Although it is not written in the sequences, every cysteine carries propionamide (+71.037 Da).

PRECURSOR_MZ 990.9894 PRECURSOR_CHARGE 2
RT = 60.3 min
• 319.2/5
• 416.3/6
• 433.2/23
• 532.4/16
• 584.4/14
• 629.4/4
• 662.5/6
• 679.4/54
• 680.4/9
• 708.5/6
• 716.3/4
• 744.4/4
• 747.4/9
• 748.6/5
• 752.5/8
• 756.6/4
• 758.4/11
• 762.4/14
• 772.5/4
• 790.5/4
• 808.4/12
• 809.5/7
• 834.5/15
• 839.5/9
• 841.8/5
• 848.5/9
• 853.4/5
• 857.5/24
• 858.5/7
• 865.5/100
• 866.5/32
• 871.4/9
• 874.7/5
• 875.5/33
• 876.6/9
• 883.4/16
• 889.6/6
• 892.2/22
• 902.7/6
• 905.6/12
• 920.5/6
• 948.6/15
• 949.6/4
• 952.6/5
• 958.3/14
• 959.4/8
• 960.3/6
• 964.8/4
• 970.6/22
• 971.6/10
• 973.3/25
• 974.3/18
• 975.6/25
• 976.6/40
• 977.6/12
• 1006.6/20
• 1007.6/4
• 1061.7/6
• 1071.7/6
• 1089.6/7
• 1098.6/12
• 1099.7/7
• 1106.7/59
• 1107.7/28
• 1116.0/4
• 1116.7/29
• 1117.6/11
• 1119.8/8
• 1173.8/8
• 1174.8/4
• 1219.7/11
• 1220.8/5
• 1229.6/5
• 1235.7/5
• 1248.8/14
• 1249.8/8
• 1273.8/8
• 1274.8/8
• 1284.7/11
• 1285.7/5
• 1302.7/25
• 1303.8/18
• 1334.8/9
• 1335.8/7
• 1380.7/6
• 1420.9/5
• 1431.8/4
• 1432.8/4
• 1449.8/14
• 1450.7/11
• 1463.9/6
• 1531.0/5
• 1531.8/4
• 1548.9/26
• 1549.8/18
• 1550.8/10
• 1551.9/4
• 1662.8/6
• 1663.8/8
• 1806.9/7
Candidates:
* VVTMSEDILQGEFVNGSR - firm
Mods: none
Chemical formula: C84H137N23O30S
Calculated monoisotopic mass: 1979.9622 Da
Intensity explained: 69%
Bond coverage: 13 of 17
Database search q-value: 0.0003
Order taken from the database: T3-M4, L9-Q10, G16-S17
Ion assignments: y3 (319.2); y4-NH3 (416.3); y4 (433.2); y5 (532.4); b6-H2O (629.4); y6-NH3 (662.5); y6 (679.4); y6 isotope (680.4); b7-H2O (744.4); b7 (762.4); y7-H2O (790.5); y7 (808.4); y7 isotope (809.5); y8-NH3 (848.5); b8-H2O (857.5); y8 (865.5); y8 isotope (866.5); b8 (875.5); b8 isotope (876.6); y16^2+ (892.2); b9-H2O (970.6); b9-H2O isotope (971.6); y9-H2O (975.6); y9-NH3 (976.6); y9-NH3 isotope (977.6); y10-NH3 (1089.6); b10-H2O (1098.6); y10 (1106.7); y10 isotope (1107.7); b10 (1116.7); b10 isotope (1117.6); b11 (1173.8); b11 isotope (1174.8); y11 (1219.7); y11 isotope (1220.8); a12 (1274.8); b12-H2O (1284.7); b12 (1302.7); b12 isotope (1303.8); y12 (1334.8); y12 isotope (1335.8); b13-H2O (1431.8); b13 (1449.8); b13 isotope (1450.7); y13 (1463.9); b14 (1548.9); b14 isotope (1549.8); y14 (1550.8); y14 isotope (1551.9); b15 (1662.8); y15-H2O (1663.8); b17 (1806.9)

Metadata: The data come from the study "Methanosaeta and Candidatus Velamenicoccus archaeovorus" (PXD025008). Recorded for this sample: run type: fraction series; organism: Methanosaeta and Candidatus Velamenicoccus archaeovorus (enrichment culture); material: cells; medium: methanogenic medium with limonene as carbon source; extract: 10 000 S pellet (10kS cells); fraction: gel slice 10. enzyme=trypsin. The instrument in this experiment was LTQ Orbitrap Velos; ions were fragmented by CID. Fragment m/z values are accurate only to about 0.5.